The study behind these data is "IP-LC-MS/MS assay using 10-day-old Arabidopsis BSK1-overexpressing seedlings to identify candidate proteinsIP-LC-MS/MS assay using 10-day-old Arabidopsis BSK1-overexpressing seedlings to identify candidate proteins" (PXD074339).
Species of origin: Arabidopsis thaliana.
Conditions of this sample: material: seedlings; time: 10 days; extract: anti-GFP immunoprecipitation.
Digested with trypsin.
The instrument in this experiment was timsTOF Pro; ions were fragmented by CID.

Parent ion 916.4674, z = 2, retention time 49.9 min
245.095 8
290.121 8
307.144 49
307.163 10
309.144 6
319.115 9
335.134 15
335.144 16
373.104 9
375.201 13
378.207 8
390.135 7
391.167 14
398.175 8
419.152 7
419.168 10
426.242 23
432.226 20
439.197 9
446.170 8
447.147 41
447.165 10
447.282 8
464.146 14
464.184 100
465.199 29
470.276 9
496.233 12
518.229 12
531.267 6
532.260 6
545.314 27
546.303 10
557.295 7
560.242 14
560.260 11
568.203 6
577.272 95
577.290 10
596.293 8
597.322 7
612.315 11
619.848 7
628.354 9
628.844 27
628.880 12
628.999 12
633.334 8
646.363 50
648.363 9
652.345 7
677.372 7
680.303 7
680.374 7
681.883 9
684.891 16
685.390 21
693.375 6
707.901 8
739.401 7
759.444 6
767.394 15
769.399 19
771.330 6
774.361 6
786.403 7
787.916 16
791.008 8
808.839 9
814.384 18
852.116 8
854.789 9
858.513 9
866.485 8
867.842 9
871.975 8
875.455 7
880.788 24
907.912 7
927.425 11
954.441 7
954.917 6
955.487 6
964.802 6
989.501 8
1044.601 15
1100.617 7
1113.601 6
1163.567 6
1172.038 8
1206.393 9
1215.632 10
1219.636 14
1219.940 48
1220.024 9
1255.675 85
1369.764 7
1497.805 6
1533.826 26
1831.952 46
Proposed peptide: (cam)-NYELPDGQVITIGAER
Confidence: moderate
Measured neutral mass: 1830.920 Da
Marked peaks: b3 464.18, b4 577.27, y12 1255.68, y6 646.36, a2 307.14, b3-NH3 447.15, y5 545.31, y13 2+ iso1 685.39, y4 432.23, y13 2+ 684.89, b2 335.13, b4-NH3 560.24, y3 375.20, y8 858.51, y12 2+ 628.35, b3-H2O 446.17, y14 1497.81, y7 759.44, b6-H2O 771.33